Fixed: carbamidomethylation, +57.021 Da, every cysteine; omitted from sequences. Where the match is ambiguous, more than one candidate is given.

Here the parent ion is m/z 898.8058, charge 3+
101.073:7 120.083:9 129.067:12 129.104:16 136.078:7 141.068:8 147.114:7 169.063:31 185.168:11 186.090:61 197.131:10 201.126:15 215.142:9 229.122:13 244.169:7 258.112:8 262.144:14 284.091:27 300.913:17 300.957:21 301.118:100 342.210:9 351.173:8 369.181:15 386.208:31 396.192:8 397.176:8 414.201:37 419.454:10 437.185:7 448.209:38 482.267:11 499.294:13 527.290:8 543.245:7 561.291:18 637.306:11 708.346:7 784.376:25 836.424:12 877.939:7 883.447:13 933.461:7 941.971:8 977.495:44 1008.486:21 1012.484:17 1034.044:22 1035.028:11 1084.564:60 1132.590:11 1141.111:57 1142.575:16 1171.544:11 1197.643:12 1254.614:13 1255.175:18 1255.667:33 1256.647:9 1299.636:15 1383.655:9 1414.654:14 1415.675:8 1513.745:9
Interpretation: GQDILTLAQQLVDKYGDQFIGEDK [firm, 99%]
Modified residues: none
Elemental formula: C119H188N30O41
Calculated mass: 2693.3548 Da
Error: +15.1 ppm
Backbone bonds with an ion: 18 of 23
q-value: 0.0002
Protein match: Arginine--tRNA ligase (argS, A0A2X0RJB0)
Protein positions: 204-227
Observed mass: 2693.396 Da
Order not fixed by the main ion series: G1-Q2, Q10-L11, G16-D17, Q18-F19, G21-E22
Identified fragments:
  101.073 immonium Q
  120.083 immonium F
  129.104 y1-H2O
  136.078 immonium Y
  147.114 y1
  169.063 b2-NH3
  186.090 b2
  197.131 int. LT-H2O
  201.126 int. DI-CO
  215.142 int. LT
  229.122 int. DI
  262.144 y2
  284.091 b3-NH3
  301.118 b3
  386.208 a4
  396.192 b4-H2O
  397.176 b4-NH3
  414.201 b4
  448.209 y4
  499.294 a5
  527.290 b5
  561.291 y5
  836.424 y7
  877.939 y15^2
  933.461 y16-NH3^2
  941.971 y16^2
  977.495 y17^2
  1008.486 y9
  1034.044 y18^2
  1084.564 y19^2
  1132.590 y20-NH3^2
  1141.111 y20^2
  1171.544 y10
  1197.643 y21^2
  1255.175 y22^2
  1255.667 y22^2+i
  1299.636 y11
  1414.654 y12
  1513.745 y13

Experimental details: Conditions of this sample: material: bacterial cells; medium: meat simulation medium; time: exponential growth phase. Peptides were produced with trypsin as the protease. Acquired on Q Exactive HF-X with HCD.